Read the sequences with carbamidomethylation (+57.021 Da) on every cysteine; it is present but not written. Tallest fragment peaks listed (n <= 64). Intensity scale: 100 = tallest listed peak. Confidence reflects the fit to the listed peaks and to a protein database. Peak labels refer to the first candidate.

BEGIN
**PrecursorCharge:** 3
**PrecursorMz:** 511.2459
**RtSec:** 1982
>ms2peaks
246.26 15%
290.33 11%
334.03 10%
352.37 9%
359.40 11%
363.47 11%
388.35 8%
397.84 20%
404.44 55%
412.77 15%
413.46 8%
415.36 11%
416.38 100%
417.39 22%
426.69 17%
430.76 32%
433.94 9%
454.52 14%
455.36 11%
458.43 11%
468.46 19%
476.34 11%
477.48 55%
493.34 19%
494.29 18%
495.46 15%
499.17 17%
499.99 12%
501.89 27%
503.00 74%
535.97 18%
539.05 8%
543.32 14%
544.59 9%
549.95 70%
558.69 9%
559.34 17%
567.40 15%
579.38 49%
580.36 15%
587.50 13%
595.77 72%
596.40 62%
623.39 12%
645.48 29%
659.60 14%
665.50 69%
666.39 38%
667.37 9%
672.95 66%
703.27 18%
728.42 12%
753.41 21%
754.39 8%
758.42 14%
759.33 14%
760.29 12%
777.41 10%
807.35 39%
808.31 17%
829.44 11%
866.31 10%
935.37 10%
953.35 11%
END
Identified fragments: y6(2+) (334.03) | b6(2+) (352.37) | y3 (359.40) | y7(2+) (415.36) | y4 (416.38) | y4+i (417.39) | b7(2+) (433.94) | b8(2+) (477.48) | b5 (543.32) | b9-H2O(2+) (549.95) | b9(2+) (558.69) | y5 (579.38) | y5+i (580.36) | b10(2+) (587.50) | b6 (703.27) | y7 (829.44) | b7 (866.31) | b8 (953.35)
Proposed peptides:
* KGDEICYSYGALR (confidence 99%)
PTMs: only the fixed ones; Chemical formula: C66H102N18O22S; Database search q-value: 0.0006; Order not shown by the fragments: K1-I5, A11-R13

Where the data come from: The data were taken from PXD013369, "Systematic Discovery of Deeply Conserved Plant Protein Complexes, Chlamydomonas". Sample from Chlamydomonas reinhardtii. Sample conditions: run type: fraction series; material: whole cells; fraction: 50. Proteins were cut into peptides with trypsin. Which fragmentation method? CID. Fragments were measured at unit resolution, so match them within 0.5 m/z.